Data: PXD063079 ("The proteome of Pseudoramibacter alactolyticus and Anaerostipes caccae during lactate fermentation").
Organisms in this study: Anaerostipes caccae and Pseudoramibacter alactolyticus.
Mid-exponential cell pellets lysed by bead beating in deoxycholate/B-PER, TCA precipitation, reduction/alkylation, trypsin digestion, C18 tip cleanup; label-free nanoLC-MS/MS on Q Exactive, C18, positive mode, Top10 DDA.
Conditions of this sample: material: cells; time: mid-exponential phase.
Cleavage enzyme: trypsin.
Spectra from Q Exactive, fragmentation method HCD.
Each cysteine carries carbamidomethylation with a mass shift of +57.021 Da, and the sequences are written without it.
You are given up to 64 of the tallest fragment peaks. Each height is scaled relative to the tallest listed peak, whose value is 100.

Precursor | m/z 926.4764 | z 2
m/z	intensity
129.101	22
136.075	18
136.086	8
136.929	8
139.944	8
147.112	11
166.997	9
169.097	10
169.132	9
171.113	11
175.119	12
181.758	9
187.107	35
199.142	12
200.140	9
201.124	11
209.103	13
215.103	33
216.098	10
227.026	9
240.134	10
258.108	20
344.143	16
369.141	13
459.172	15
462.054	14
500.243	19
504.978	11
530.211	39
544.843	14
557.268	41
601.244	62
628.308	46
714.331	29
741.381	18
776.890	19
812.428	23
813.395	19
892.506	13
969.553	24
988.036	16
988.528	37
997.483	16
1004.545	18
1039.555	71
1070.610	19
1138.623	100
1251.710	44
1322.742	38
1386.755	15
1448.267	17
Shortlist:
#1 DVEDAAIVLNAIAGHDTK, 99%
Precursor error: +0.5 ppm
Bond coverage: 13 of 17
Observed mass: 1850.938 Da
Fragment matches: y1-18 (129.101) | y1 (147.112) | a2 (187.107) | b2 (215.103) | int. DAA (258.108) | b3 (344.143) | b4 (459.172) | y4 (500.243) | b5 (530.211) | y5 (557.268) | b6 (601.244) | y6 (628.308) | b7 (714.331) | y7 (741.381) | y8 (812.428) | b8 (813.395) | y10 (1039.555) | y11 (1138.623) | y12 (1251.710) | y13 (1322.742)